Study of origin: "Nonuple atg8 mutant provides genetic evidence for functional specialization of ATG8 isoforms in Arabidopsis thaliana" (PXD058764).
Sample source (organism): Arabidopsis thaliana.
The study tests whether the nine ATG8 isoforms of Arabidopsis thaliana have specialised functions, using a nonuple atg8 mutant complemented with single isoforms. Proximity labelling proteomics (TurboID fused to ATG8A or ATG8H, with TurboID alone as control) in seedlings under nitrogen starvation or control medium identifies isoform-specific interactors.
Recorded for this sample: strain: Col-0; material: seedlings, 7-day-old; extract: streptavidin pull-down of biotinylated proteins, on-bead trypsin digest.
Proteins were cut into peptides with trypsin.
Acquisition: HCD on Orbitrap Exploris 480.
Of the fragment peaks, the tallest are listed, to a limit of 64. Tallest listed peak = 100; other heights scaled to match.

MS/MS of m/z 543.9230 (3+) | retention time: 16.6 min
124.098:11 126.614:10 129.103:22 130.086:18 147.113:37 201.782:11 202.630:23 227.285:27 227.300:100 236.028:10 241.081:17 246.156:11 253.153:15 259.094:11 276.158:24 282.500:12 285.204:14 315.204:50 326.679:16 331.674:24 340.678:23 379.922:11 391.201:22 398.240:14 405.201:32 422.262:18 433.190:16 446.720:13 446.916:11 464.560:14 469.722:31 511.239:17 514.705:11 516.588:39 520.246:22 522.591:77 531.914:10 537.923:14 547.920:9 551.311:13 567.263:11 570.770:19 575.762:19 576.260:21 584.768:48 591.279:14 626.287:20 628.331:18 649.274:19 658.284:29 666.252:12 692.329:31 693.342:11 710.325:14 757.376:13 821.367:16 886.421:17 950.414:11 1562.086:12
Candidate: RKHEEEETEM[+15.9949]PAK
Assignment confidence: 99%
Alternative assignments: none close
Mods: oxidation on M10; Monoisotopic mass: 1628.7464 Da; Mass error: +0.5 ppm; Intensity explained: 61%; Bonds covered: 10 of 12; Residues whose order the peaks leave open: R1-K2, P11-A12
Peak labels:
124.098 11 ?
126.614 10 ?
129.103 22 y(1)-H2O
130.086 18 y(1)-NH3
147.113 37 y(1)
201.782 11 ?
202.630 23 b(3)-H2O²⁺
227.285 27 ?
227.300 100 ?
236.028 10 ?
241.081 17 internal EE-H2O
246.156 11 ?
253.153 15 ?
259.094 11 internal EE
276.158 24 b(4)²⁺
282.500 12 ?
285.204 14 b(2)
315.204 50 y(3)
326.679 16 ?
331.674 24 b(5)-H2O²⁺
340.678 23 b(5)²⁺
379.922 11 ?
391.201 22 ?
398.240 14 y(4)-CH4SO
405.201 32 b(6)²⁺
422.262 18 b(3)
433.190 16 ?
446.720 13 ?
446.916 11 ?
464.560 14 ?
469.722 31 b(7)²⁺
511.239 17 b(8)-H2O²⁺
514.705 11 ?
516.588 39 ?
520.246 22 b(8)²⁺
522.591 77 p-CH4SO³⁺
531.914 10 ?
537.923 14 p-H2O³⁺
547.920 9 ?
551.311 13 b(4)
567.263 11 ?
570.770 19 ?
575.762 19 b(9)-H2O²⁺
576.260 21 b(9)-NH3²⁺
584.768 48 b(9)²⁺
591.279 14 y(5)
626.287 20 ?
628.331 18 y(6)-CH4SO
649.274 19 b(10)-H2O²⁺
658.284 29 b(10)²⁺
666.252 12 ?
692.329 31 y(6)
693.342 11 ?
710.325 14 ?
757.376 13 y(7)-CH4SO
821.367 16 y(7)
886.421 17 y(8)-CH4SO
950.414 11 y(8)
1562.086 12 ?